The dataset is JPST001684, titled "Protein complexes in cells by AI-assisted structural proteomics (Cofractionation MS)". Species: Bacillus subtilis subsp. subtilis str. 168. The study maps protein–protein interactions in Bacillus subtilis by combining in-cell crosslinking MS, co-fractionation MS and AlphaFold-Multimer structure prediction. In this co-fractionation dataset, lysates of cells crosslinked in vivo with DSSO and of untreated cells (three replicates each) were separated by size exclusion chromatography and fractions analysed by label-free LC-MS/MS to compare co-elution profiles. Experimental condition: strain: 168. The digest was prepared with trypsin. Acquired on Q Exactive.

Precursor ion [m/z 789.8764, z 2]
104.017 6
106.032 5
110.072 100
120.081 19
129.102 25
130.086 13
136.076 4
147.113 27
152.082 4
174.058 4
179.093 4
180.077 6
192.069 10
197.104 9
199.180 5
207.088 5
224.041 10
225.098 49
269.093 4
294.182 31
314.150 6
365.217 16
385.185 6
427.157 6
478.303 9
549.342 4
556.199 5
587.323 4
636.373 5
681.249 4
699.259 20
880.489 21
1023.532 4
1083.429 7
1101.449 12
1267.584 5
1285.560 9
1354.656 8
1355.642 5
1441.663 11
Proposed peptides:
1. HSSDEE[Methyl]PFSALAFK (confidence 85%)
Mods: methylation on E6
Monoisotopic mass: 1577.7362 Da
Matched intensity: 80%
Bond coverage: 10 of 13
From protein: Elongation factor G (fusA, P80868)
Position in protein: 301-314
Order taken from the database: H1-S2, S3-D4, P7-F8
Explained peaks: y1 = 147.113; y2 = 294.182; y3 = 365.217; y4 = 478.303; y5 = 549.342; y6 = 636.373; y8 = 880.489; y12 = 1354.656; b2 = 225.098; b4 = 427.157; b5 = 556.199; b6 = 699.259; b10 = 1101.449; b12 = 1285.560; y1-H2O = 129.102; y1-NH3 = 130.086; b2-H2O = 207.088; b6-H2O = 681.249; b10-H2O = 1083.429; a2 = 197.104; int. PFSALA = 587.323; Imm-H = 110.072; Imm-F = 120.081